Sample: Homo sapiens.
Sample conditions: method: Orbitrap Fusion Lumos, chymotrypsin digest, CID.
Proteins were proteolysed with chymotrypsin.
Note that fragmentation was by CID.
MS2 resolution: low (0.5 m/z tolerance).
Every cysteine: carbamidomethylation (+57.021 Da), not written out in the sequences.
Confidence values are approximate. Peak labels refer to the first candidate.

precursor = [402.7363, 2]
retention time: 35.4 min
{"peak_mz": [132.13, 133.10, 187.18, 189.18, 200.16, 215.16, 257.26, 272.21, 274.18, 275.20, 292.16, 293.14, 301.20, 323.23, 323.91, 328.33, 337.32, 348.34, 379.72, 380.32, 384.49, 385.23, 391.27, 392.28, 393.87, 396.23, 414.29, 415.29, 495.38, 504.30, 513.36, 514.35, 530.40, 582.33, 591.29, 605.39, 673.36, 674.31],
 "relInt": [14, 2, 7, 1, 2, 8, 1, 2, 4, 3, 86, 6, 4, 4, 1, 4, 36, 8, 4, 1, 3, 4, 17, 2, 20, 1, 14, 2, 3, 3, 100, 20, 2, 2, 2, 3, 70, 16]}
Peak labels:
y1+	132.13
y2+	292.16
y3+	391.27
y4+	504.30
y5+	605.39
b2+	200.16
b3+	301.20
b4+	414.29
b5+	513.36
b6+	673.36
b6++	337.32
y2-H2O+	274.18
b5-H2O+	495.38
parent-H2O++	393.87
y3+ 13C	392.28
b4+ 13C	415.29
b5+ 13C	514.35
b6+ 13C	674.31
Likeliest peptide: KATLVCL, probability 0.99
Modifications: only the fixed ones
Precursor error: +0.7 ppm
Bond coverage: 5 of 6
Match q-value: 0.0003
Measured neutral mass: 803.458 Da
Order not fixed by the main ion series: K1-A2